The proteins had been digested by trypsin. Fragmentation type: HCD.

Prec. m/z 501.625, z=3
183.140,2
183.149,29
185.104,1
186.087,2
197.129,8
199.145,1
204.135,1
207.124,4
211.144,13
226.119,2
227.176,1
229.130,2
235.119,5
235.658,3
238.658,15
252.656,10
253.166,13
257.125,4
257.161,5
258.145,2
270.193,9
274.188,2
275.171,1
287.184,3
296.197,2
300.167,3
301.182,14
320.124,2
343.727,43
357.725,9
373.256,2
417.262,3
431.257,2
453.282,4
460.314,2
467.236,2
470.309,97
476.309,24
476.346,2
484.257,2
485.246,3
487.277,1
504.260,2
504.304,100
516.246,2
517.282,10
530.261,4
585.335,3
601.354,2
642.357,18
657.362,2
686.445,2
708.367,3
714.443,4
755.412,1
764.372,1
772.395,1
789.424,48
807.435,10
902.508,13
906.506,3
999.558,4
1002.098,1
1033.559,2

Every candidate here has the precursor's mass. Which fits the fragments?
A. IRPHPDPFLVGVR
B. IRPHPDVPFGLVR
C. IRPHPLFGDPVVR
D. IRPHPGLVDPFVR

It's C: IRPHPLFGDPVVR. Compare the matched b and y ions: 8 for A, 8 for B, 19 for C and 8 for D.

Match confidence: very strong
Matched peaks:
m/z 274.188: y(2)
m/z 373.256: y(3)
m/z 470.309: y(4)
m/z 235.658: y(4)++
m/z 585.335: y(5)
m/z 642.357: y(6)
m/z 789.424: y(7)
m/z 902.508: y(8)
m/z 999.558: y(9)
m/z 270.193: b(2)
m/z 504.304: b(4)
m/z 252.656: b(4)++
m/z 601.354: b(5)
m/z 301.182: b(5)++
m/z 714.443: b(6)
m/z 357.725: b(6)++
m/z 431.257: b(7)++
m/z 1033.559: b(9)
m/z 517.282: b(9)++
m/z 257.161: y(2)-NH3
m/z 453.282: y(4)-NH3
m/z 772.395: y(7)-NH3
m/z 253.166: b(2)-NH3
m/z 487.277: b(4)-NH3
m/z 476.309: a(4)
m/z 686.445: a(6)
m/z 183.149: internal-PL-CO
m/z 197.129: internal-PV
m/z 199.145: internal-VV
m/z 207.124: internal-PH-CO
m/z 211.144: internal-PL
m/z 235.119: internal-PH
m/z 296.197: internal-PVV
m/z 320.124: internal-FGD
m/z 530.261: internal-PLFGD